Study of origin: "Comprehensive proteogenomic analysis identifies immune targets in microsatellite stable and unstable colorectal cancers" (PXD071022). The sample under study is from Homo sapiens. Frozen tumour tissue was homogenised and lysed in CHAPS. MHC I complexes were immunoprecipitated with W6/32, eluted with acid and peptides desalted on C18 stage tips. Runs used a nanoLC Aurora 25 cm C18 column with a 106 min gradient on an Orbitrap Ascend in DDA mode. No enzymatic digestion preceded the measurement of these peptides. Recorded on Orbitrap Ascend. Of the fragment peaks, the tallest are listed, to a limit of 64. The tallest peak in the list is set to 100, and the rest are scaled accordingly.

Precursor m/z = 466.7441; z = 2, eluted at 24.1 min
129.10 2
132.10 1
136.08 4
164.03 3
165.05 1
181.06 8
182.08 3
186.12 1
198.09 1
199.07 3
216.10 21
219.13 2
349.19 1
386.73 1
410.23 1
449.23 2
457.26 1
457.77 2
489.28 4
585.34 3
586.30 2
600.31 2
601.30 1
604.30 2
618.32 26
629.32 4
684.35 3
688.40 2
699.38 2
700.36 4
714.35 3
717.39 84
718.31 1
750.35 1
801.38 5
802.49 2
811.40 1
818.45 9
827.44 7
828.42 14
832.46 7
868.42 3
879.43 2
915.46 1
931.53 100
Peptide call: SQVERNSL - 99%
Modifications: none
Molecular formula: C37H65N13O15
Monoisotopic mass: 931.4723 Da
Explained intensity: 51%
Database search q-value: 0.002
Protein: Neuron navigator 2 (NAV2, Q8IVL1)
Organism: Homo sapiens
Labelled peaks: y1 (132.10), y2 (219.13), y4 (489.28), y5 (618.32), y6 (717.39), b2 (216.10), b5 (600.31), b6 (714.35), b7 (801.38), y6-H2O (699.38), y6-NH3 (700.36), y7-H2O (827.44), y7-NH3 (828.42), b2-H2O (198.09), b2-NH3 (199.07)